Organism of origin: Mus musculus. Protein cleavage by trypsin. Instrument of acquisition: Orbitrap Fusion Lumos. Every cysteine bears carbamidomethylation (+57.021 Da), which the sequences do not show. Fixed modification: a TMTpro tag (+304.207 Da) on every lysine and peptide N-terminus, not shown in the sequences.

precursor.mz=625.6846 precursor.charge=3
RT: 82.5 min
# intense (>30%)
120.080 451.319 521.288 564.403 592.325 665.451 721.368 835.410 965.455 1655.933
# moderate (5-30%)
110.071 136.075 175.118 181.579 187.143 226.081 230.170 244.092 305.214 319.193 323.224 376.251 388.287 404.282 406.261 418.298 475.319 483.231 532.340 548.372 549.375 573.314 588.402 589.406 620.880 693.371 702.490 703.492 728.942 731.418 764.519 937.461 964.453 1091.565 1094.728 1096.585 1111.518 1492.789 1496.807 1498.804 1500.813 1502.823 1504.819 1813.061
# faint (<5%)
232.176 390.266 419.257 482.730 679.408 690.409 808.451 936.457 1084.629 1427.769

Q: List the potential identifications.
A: TN[Deamidated]AENEFVTIK - almost certain, 99%

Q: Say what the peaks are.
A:
| m/z | ion |
|---|---|
| 451.319 | y1 |
| 721.368 | b4 |
| 665.451 | y3 |
| 592.325 | b3 |
| 835.410 | b5 |
| 120.080 | imm. F |
| 564.403 | y2 |
| 521.288 | b2 |
| 964.453 | b6 |
| 305.214 | whole tag |
| 764.519 | y4 |
| 244.092 | internal-EN |
| 226.081 | internal-EN-H2O |
| 1111.518 | b7 |
| 693.371 | a4 |
| 406.261 | b1 |
| 936.457 | a6 |